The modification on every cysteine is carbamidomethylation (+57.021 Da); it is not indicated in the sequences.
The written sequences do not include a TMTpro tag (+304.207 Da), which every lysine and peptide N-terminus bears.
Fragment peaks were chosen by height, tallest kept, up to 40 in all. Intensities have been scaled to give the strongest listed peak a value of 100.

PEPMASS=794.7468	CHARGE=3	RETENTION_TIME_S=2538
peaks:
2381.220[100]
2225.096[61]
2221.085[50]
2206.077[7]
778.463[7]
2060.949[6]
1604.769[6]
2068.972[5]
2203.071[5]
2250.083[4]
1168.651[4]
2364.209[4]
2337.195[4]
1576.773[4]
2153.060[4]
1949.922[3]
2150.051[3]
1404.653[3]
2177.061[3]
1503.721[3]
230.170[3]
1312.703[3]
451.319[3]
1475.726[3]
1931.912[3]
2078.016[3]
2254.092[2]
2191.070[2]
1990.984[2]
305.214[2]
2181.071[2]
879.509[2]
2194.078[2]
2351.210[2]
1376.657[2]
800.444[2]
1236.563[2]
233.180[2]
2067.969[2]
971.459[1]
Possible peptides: no reliable match
Precursor neutral mass: 2381.219 Da

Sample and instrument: The biological material was derived from Rattus norvegicus. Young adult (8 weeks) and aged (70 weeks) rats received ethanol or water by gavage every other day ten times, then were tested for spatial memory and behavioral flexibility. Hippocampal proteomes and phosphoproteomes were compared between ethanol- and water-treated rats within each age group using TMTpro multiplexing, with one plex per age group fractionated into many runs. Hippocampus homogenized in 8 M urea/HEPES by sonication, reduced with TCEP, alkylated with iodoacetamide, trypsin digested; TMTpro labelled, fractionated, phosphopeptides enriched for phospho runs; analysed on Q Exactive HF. Conditions of this sample: material: hippocampus; time: aged (70 weeks old at start); tmt mix: ethanol gavage and water gavage rats; fraction: 22. Cleavage enzyme: trypsin. Source instrument: Q Exactive HF.